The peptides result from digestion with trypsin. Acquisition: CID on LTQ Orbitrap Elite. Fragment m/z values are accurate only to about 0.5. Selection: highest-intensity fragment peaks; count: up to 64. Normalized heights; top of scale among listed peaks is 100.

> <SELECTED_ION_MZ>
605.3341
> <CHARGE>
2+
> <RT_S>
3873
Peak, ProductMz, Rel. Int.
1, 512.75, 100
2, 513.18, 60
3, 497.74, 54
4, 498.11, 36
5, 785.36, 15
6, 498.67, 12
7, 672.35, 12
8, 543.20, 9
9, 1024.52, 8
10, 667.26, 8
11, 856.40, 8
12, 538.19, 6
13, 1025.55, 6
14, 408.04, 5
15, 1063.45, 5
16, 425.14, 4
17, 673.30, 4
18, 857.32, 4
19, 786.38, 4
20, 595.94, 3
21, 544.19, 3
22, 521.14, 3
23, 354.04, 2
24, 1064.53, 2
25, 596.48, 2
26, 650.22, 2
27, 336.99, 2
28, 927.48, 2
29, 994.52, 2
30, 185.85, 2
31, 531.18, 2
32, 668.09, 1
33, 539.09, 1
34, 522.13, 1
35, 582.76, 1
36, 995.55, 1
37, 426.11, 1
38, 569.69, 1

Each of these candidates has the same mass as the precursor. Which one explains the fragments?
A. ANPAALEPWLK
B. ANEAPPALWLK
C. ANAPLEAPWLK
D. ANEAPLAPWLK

ANPAALEPWLK, listed as A. Series b and y, matched ions: 15 for A, 5 for B, 10 for C and 8 for D.

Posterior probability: 99%
Peak assignments: b(4)-NH3+ (336.99), b(4)+ (354.04), b(5)-NH3+ (408.04), b(5)+ (425.14), b(5)+ M+1 (426.11), y(9)++ (512.75), b(6)-NH3+ (521.14), b(6)-NH3+ M+1 (522.13), b(6)+ (538.19), b(6)+ M+1 (539.09), y(4)+ (543.20), y(4)+ M+1 (544.19), precursor-H2O++ (596.48), b(7)-NH3+ (650.22), b(7)+ (667.26), b(7)+ M+1 (668.09), y(5)+ (672.35), y(5)+ M+1 (673.30), y(6)+ (785.36), y(6)+ M+1 (786.38), y(7)+ (856.40), y(7)+ M+1 (857.32), y(8)+ (927.48), y(9)+ (1024.52), y(9)+ M+1 (1025.55), b(10)+ (1063.45), b(10)+ M+1 (1064.53)